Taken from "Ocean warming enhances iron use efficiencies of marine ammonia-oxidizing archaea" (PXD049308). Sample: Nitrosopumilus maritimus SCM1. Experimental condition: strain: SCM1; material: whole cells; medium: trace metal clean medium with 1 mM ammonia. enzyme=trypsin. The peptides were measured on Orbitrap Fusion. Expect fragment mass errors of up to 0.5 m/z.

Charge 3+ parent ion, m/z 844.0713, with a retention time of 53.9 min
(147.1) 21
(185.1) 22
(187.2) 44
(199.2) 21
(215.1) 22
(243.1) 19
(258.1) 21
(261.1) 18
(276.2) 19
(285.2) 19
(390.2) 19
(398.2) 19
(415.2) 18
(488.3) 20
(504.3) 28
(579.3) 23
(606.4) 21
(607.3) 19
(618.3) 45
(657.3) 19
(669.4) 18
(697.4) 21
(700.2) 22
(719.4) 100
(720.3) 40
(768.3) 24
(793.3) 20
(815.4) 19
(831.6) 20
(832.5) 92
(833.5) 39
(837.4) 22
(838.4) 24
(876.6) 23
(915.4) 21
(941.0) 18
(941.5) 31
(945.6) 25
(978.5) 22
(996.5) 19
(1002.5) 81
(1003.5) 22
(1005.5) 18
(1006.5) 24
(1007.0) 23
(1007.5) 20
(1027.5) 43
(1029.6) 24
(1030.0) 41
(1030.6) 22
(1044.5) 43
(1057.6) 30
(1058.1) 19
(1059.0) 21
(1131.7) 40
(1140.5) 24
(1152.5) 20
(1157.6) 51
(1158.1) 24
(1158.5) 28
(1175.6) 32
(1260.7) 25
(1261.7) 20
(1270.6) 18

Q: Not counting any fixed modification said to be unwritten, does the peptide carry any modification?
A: Yes, specifically carbamidomethylation on C3.

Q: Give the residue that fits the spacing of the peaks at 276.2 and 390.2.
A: Observed difference: 114.0. Matching residue: asparagine (N). Residue mass: 114.0.

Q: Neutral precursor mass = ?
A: 2529.192 Da, obtained as 3 × (m/z − 1.00728).

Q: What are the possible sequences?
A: FFC(+57.02)NQAFELLEEGILTNNNEK, probability 99%

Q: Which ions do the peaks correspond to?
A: 719.4 (y6); 832.5 (y7); 1002.5 (y9); 1157.6 (b9); 618.3 (y5); 1044.5 (b8); 1027.5 (b8-NH3); 720.3 (y6 isotope); 1131.7 (y10); 833.5 (y7 isotope); 504.3 (y4); 1260.7 (y11); 945.6 (y8); 768.3 (b6); 1140.5 (b9-NH3); 1029.6 (y18-H2O++); 838.4 (precursor-H2O+++); 700.2 (b11++); 1003.5 (y9 isotope); 147.1 (y1); 915.4 (b7); 697.4 (b5); 1261.7 (y11 isotope); 793.3 (b13++); 815.4 (y7-NH3); 276.2 (y2); 390.2 (y3); 1270.6 (b10); 669.4 (a5)

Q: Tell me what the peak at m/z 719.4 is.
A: The signal at m/z 719.4 is annotated y6: the last 6 residues (TNNNEK), charge 1+.